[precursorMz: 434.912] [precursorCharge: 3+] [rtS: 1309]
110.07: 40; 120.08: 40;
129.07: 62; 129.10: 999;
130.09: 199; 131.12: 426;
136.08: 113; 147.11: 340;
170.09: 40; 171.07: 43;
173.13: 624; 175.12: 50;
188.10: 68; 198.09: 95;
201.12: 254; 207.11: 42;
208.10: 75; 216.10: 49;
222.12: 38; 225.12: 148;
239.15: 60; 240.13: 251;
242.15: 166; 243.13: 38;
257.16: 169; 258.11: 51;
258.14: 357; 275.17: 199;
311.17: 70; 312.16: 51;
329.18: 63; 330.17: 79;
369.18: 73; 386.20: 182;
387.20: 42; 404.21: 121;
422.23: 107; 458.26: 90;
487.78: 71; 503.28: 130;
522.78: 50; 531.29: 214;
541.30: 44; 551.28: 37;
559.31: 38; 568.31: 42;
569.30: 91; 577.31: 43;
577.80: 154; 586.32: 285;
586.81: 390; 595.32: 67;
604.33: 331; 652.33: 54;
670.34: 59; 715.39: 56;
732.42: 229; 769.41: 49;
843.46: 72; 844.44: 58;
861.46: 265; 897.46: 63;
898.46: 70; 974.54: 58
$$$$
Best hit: IQSLEKTVEQK (99%)
Modifications: none
Formula: C56H99N15O20
Theoretical neutral mass: 1301.7191 Da
Explained intensity: 75%
Backbone bonds with an ion: 10 of 10
Source protein: Transforming acidic coiled-coil-containing protein 3 (TACC3, Q9Y6A5)
Organism: Homo sapiens
Measured neutral mass: 1301.714 Da
Order not shown by the fragments: none
Fragment annotation: y1-18 = 129.10, y1-17 = 130.09, y1 = 147.11, internal SL-28 = 173.13, internal QS-28 = 188.10, internal QS-18 = 198.09, internal SL = 201.12, internal QS = 216.10, b2-17 = 225.12, b2 = 242.15, internal LE = 243.13, y2-18 = 257.16, internal EQ = 258.11, y2-17 = 258.14, y2 = 275.17, b3-18 = 311.17, b3-17 = 312.16, b3 = 329.18, internal SLE = 330.17, y3-18 = 386.20, y3 = 404.21, y7-18^2 = 422.23, y8^2 = 487.78, y4 = 503.28, y9-17^2 = 522.78, y9^2 = 531.29, y5-18 = 586.32, y10-17^2 = 586.81, y10^2 = 595.32, y5 = 604.33, y6-17 = 715.39, y6 = 732.42, y7-18 = 843.46, y7-17 = 844.44, y7 = 861.46, y8 = 974.54

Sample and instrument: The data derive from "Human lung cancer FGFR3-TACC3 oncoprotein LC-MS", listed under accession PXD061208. The sample under study is from Homo sapiens. The protease here was trypsin. Tandem mass spectra were obtained on Orbitrap Exploris 480 by means of HCD fragmentation.